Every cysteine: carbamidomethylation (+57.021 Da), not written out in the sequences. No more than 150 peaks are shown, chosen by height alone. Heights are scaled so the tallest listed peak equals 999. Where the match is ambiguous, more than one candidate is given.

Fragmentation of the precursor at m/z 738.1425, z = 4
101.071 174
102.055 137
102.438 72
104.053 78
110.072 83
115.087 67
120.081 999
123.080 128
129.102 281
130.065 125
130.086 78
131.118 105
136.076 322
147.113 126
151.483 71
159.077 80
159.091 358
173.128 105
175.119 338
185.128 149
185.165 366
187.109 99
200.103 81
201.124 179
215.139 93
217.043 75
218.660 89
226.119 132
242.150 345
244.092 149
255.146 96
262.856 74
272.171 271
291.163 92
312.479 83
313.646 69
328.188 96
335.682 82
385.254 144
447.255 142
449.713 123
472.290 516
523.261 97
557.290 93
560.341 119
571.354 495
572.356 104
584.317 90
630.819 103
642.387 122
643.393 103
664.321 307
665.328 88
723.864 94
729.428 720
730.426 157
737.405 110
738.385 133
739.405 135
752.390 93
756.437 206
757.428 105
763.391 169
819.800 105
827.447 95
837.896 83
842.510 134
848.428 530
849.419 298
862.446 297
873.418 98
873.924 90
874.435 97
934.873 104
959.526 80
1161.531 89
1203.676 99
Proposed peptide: VTGQHPEVPPAFWNNAFTLLSAVSLPR via the M+1 peak - 0.90
Modified residues: none; Chemical formula: C137H206N36O37; Share of listed intensity explained: 51%; Bonds covered: 16 of 26; Taxon: Homo sapiens; Neutral mass: 2948.541 Da (M+1 peak); Residues whose order the peaks leave open: V1-T2, G3-H5, P6-V8, P9-A11, F17-L19
Annotated peaks: immonium Q at 101.071, immonium E at 102.055, immonium H at 110.072, immonium F at 120.081, int(TG) at 159.077, immonium W at 159.091, a2 at 173.128, y1 at 175.119, int(VS) at 187.109, b2 at 201.124, int(TL) at 215.139, y2-NH3 at 255.146, y2 at 272.171, y3 at 385.254, y4 at 472.290, b5 at 523.261, b11 2+ at 557.290, y5 at 571.354, y5 M+1 at 572.356, b12 2+ at 630.819, y6 at 642.387, y6 M+1 at 643.393, b13 2+ at 723.864, y7 at 729.428, y7 M+1 at 730.426, b15 2+ at 837.896, y8 at 842.510, b8 at 848.428, b16 2+ at 873.418, b16 2+ M+1 at 873.924

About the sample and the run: Species of origin: Homo sapiens. Sample conditions: strain: primary erythroid progenitor (CFU-E) cells; material: whole cell lysate; clinical group: healthy donor; treatment: unstimulated, growth factor deprived; method: label-free LC-MS/MS, Q Exactive. The protease here was trypsin. The fragmentation method was HCD.